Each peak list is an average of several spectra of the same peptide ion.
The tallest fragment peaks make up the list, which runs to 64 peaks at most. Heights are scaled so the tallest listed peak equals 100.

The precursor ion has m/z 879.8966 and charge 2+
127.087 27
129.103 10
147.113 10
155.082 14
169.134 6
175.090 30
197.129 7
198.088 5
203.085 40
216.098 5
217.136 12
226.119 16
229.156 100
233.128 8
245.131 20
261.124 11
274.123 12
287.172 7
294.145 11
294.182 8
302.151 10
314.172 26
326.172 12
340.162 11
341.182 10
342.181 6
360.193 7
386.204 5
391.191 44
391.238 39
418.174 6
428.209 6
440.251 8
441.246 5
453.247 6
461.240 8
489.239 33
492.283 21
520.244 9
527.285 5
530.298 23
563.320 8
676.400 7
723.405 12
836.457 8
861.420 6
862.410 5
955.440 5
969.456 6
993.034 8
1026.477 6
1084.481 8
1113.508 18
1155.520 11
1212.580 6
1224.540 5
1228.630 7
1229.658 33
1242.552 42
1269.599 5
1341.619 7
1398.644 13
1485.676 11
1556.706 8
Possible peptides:
1. AMASGVSAC(+305.07)LATPFK [0.99]
Modifications: glutathionylation on C9; Elemental formula: C73H119N19O25S3; Share of listed intensity explained: 34%; Protein: 3-oxoacyl-[acyl-carrier-protein] synthase 1 (fabB, P0A953); Taxon: Escherichia coli; Order not shown by the fragments: A1-M2
Assignments:
- y1-H2O, 129.103
- y1, 147.113
- a2, 175.090
- internal ASG-H2O, 198.088
- b2, 203.085
- internal ASG, 216.098
- b3, 274.123
- y2, 294.182
- y3, 391.238
- b5, 418.174
- y4, 492.283
- y5, 563.320
- y6, 676.400
- y7, 1084.481
- y8, 1155.520
- y9-H2O, 1224.540
- y9, 1242.552
- y10, 1341.619
- y11, 1398.644
- y12, 1485.676
- y13, 1556.706

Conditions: Source organism: Escherichia coli. Fragmentation = HCD.